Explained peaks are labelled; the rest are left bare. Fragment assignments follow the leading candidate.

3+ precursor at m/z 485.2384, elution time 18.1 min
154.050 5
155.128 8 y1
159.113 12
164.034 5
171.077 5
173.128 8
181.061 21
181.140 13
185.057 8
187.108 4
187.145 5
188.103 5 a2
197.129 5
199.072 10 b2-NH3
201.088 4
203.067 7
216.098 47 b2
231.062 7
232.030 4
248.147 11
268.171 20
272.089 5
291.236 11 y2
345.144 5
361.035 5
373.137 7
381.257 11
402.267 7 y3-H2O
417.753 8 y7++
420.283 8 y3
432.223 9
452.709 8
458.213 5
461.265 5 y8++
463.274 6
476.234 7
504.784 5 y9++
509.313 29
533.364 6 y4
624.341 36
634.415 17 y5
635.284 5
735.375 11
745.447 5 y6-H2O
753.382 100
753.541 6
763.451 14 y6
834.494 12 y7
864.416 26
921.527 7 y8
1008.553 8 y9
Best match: TNDDSSAETIEK(+8)K(+8) - secure, 99%
PTMs: a heavy SILAC label on K12 and a heavy SILAC label on K13
Explained intensity: 30%
Protein: X-linked retinitis pigmentosa GTPase regulator (RPGR, Q92834)
Residues: 891-903
Neutral mass: 1452.693 Da

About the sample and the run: Derived from Homo sapiens. Recorded for this sample: strain: HAP1; material: cells; dose: 5 µM; time: 4 hours; extract: diGly (ubiquitin remnant) peptide enrichment. The protease here was trypsin. Precursors were fragmented using HCD; instrument: Q Exactive Plus.